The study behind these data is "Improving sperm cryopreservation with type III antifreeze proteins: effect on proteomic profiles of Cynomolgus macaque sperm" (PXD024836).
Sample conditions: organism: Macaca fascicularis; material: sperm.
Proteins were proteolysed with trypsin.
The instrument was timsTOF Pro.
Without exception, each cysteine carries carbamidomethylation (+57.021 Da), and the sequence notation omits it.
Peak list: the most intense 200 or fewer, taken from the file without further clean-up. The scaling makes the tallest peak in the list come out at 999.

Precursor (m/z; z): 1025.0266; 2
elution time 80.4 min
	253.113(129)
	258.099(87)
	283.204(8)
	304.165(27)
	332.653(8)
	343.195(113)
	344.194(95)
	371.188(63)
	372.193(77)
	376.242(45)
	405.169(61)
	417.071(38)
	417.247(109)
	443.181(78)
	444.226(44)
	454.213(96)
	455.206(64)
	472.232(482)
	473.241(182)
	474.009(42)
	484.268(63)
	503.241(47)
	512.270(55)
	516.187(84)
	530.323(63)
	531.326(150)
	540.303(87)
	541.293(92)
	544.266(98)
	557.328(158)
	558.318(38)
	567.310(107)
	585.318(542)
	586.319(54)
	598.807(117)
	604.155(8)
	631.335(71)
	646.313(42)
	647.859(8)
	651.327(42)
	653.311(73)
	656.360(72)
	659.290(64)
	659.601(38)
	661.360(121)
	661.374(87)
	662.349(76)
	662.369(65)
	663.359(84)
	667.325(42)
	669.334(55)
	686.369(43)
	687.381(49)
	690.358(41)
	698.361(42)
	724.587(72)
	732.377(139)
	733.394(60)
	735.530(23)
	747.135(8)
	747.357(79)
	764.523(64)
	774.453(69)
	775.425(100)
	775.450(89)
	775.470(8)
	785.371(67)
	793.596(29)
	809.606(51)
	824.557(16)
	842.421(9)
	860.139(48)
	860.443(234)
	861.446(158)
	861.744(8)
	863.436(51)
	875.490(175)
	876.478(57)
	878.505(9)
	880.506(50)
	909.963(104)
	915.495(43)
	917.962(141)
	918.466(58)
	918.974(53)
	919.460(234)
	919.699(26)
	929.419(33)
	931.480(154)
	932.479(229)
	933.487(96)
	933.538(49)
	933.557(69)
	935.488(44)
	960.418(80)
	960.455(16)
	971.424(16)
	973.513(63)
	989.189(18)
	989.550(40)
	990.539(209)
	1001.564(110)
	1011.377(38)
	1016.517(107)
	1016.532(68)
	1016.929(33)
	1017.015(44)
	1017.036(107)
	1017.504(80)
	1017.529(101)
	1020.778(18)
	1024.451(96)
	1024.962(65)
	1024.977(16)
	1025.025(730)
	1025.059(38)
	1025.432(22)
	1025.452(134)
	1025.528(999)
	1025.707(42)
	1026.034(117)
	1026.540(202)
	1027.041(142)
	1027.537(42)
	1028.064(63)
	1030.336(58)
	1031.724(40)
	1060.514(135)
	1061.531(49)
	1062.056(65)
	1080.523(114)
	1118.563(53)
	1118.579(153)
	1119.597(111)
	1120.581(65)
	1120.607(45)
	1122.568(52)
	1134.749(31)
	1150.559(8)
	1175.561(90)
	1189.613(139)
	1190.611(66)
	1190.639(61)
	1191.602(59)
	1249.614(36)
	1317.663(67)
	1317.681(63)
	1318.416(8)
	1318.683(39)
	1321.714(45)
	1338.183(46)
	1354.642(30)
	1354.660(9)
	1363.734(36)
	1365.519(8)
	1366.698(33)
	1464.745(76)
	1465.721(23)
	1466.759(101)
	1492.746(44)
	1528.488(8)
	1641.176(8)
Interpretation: TLQEIFQAENTIMLLER (0.99)
Elemental formula: C90H149N23O29S; Calculated mass: 2048.0612 Da; Mass error: -11.0 ppm; Intensity explained: 35%; Cleavages seen: 13 of 16; Neutral mass: 2048.039 Da
Interpreted peaks: b3 343.195, internal LQE 371.188, y3 417.247, b4-NH3 455.206, b4 472.232, y4 530.323, a5 557.328, b5-H2O 567.310, b5 585.318, b5 M+1 586.319, y5 661.374, b6 732.377, y6 774.453, b7-H2O 842.421, b7 860.443, b7 M+1 861.446, y7 875.490, y15^2 917.962, y15^2 M+1 918.466, y15^2 M+2 918.974, b8 931.480, y8 989.550, precursor-NH3^2 1016.532, precursor-NH3^2 M+1 1017.036, precursor-NH3^2 M+2 1017.529, precursor^2 1025.025, b9 1060.514, y9 1118.579, y10 1189.613, y10 M+1 1190.611, y11 1317.681, y11 M+1 1318.683, y12 1464.745